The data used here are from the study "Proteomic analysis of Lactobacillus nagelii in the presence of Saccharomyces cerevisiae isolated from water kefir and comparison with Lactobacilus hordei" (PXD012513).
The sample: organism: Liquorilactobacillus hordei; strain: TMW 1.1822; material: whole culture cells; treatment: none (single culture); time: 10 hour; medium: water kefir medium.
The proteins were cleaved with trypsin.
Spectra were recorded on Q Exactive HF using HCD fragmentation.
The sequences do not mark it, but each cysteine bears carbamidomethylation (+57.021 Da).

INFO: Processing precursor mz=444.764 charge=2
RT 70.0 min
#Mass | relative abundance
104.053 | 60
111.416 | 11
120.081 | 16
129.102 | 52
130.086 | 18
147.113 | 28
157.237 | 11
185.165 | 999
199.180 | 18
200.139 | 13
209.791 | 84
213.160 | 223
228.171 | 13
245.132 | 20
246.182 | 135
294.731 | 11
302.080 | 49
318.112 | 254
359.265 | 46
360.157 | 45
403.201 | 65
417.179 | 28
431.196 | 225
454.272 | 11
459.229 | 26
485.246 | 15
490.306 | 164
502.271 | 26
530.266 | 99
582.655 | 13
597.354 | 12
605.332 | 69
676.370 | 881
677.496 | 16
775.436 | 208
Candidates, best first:
1) LVADMLVK - 65%
2) LVADMIVK - 35%
These differ only by I and L, which have the same mass.
Peak annotations, assuming the first:
ion	m/z
y1	147.113
y2	246.182
y3	359.265
y4	490.306
y5	605.332
y6	676.370
y7	775.436
b2	213.160
b5	530.266
y1-H2O	129.102
y1-NH3	130.086
y2-H2O	228.171
a2	185.165
a5	502.271
ML internal	245.132
ADM internal	318.112
DML internal	360.157
VADM internal	417.179
ADML internal	431.196
DMLV internal	459.229
M immonium	104.053